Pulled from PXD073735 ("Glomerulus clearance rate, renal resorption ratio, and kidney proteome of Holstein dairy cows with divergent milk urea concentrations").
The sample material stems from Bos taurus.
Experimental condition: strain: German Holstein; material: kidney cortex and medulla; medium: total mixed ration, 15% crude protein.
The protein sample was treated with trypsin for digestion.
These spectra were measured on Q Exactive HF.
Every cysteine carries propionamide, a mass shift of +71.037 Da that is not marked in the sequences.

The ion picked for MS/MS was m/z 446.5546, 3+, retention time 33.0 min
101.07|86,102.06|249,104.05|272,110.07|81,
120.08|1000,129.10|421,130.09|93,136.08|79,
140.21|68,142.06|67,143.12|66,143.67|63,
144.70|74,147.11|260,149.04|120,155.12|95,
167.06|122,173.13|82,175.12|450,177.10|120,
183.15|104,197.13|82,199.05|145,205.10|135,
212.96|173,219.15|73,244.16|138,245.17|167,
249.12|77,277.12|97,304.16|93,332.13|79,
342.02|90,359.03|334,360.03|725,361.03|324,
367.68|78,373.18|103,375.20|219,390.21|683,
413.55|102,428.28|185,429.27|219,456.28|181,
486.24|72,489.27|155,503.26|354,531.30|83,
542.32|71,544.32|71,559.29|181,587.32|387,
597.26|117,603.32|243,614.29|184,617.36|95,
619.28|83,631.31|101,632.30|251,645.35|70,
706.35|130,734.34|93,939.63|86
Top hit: KVMEAFEQAER (high)
PTMs: none | Elemental formula: C57H92N16O19S | Theoretical neutral mass: 1336.6445 Da | Error: -1.9 ppm | Neutral mass: 1336.642 Da | Order not fixed by the main ion series: K1-A5
Interpreted peaks: 101.07 imm. Q, 102.06 imm. E, 104.05 imm. M, 120.08 imm. F, 175.12 y1, 304.16 y2, 332.13 internal MEA, 375.20 y3, 503.26 y4, 531.30 a5, 559.29 b5, 614.29 y5-18, 632.30 y5, 706.35 b6
Likely interfering peptide: KVDLM[+15.9949]MNVNTR (3+, m/z 446.23): 390.21 y3, 456.28 b4, 489.27 y4, 603.32 b5